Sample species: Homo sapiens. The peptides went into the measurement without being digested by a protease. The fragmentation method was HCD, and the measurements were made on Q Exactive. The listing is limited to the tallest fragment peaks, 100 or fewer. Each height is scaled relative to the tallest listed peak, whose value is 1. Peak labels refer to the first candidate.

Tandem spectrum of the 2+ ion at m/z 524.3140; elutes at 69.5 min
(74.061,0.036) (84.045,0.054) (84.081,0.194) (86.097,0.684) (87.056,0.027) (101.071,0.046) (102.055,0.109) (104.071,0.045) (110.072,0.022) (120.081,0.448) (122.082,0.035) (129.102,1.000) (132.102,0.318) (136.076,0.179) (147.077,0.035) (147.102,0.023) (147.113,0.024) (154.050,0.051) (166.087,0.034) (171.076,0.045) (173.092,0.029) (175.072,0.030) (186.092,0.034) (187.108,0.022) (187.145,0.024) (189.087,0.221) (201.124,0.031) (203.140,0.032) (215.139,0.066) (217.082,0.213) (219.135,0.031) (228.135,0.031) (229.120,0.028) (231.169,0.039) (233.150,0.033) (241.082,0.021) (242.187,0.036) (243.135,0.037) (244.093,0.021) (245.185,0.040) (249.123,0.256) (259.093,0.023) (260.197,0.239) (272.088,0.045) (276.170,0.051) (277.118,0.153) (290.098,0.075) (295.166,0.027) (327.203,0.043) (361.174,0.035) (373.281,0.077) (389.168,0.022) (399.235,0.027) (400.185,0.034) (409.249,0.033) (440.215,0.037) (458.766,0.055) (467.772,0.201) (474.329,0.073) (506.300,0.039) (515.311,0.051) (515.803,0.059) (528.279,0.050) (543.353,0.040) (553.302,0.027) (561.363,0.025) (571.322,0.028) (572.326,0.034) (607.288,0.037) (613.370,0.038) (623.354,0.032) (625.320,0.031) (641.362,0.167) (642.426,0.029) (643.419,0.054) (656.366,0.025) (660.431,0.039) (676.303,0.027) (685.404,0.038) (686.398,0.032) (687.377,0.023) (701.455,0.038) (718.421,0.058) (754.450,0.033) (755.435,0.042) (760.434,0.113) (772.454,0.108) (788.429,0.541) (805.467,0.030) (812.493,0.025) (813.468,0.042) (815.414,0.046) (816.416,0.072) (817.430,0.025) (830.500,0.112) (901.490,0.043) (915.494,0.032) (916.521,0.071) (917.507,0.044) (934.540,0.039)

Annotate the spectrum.
Imm-E-H2O = 84.045, Imm-K-NH3 = 84.081, Imm-L/I = 86.097, Imm-E = 102.055, Imm-F = 120.081, y1 = 132.102, a2 = 215.139, y2-H2O = 242.187, b2 = 243.135, y2 = 260.197, b3 = 399.235, b7^2 = 458.766, y7^2 = 467.772, parent-H2O^2 = 515.311, parent-NH3^2 = 515.803, b4 = 528.279, a5 = 613.370, b5-H2O = 623.354, b5 = 641.362, a6 = 760.434, b6 = 788.429, b7 = 916.521, y7-NH3 = 917.507, y7 = 934.540

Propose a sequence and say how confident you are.
#1 LERELFKL: near certain
Further peaks fit a co-eluting peptide: SEENITIKL, 2+, precursor 523.79. Ions: b2 = 217.082, y3 = 373.281, y4 = 474.329, y6 = 701.455, y7 = 830.500